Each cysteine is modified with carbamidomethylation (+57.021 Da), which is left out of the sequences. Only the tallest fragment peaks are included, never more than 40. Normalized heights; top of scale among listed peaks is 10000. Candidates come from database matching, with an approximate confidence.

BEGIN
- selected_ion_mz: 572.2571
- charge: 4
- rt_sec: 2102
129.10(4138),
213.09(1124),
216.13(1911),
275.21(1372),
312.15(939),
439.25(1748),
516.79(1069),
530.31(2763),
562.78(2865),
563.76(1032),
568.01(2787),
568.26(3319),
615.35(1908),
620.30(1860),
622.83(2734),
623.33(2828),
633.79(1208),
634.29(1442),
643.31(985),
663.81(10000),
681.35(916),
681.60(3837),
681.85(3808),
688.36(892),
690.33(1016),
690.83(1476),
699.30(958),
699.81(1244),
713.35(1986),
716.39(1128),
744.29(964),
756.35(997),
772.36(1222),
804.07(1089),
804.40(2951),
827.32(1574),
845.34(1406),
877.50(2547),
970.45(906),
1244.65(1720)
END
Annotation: 663.81 (y12^2); 562.78 (y10^2); 530.31 (y5); 877.50 (y8); 713.35 (y13^2); 620.30 (y11^2); 439.25 (y8^2)
Peptide: (-17.03)-QM(+15.99)EKDETVSDCSPHIANIGR
Estimated probability: 90%
Modified residues: cyclisation to pyroglutamate on the N-terminus and oxidation on M2 | Formula: C92H148N28O36S2 | Calculated mass: 2285.0052 Da | Bonds covered: 6 of 19 | From protein: F-actin-capping protein subunit beta (Capzb, P47757) | Protein's organism: Mus musculus | Stretches of unproven order: Q1-T7, C11-S12, P13-I15, A16-R20

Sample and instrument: The sample derives from Mus musculus. The sample: material: brain; time: adult; extract: 80S ribosome (monosome) proteins. Digestion: trypsin. Precursors were fragmented using HCD; instrument: Orbitrap Fusion Lumos.